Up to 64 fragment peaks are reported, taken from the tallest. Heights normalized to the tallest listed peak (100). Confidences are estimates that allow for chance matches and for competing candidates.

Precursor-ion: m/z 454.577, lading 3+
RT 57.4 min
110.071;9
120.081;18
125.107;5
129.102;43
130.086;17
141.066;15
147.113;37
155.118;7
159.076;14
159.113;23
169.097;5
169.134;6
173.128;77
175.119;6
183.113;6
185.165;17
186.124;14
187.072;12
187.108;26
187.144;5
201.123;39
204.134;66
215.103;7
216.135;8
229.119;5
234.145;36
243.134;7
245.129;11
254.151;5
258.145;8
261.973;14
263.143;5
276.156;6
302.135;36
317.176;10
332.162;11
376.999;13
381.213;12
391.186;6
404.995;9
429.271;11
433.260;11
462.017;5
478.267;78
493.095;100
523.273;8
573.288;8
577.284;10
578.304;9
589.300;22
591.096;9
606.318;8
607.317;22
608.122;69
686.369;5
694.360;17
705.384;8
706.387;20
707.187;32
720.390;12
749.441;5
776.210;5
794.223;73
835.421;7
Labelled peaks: 173.128 -> a2; 129.102 -> y1-H2O; 201.123 -> b2; 147.113 -> y1; 130.086 -> y1-NH3; 577.284 -> y5; 573.288 -> b5; 258.145 -> y2-H2O; 183.113 -> b2-H2O; 391.186 -> y3; 276.156 -> y2; 686.369 -> b6
Peptide matches:
- SLKDEIVSVDEK (confidence 99%)
PTMs: none
Intensity explained: 21%
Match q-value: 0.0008
Stretches of unproven order: S1-L2, K3-E5, S8-V9
Further peaks fit a co-eluting peptide: ADLEPFSK/2 at m/z 453.73, with 187.072 -> b2; 234.145 -> y2; 381.213 -> y3; 478.267 -> y4; 720.390 -> y6; 835.421 -> y7

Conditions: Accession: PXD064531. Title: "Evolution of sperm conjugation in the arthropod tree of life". Recorded for this sample: organism: Cuerna striata; material: spermatostyles (pooled from several males); extract: SDS-PAGE gel slice, in-gel tryptic digest; fraction: gel slice 2. Enzyme: trypsin. The mass spectrometer used for acquisition was Orbitrap Fusion Lumos.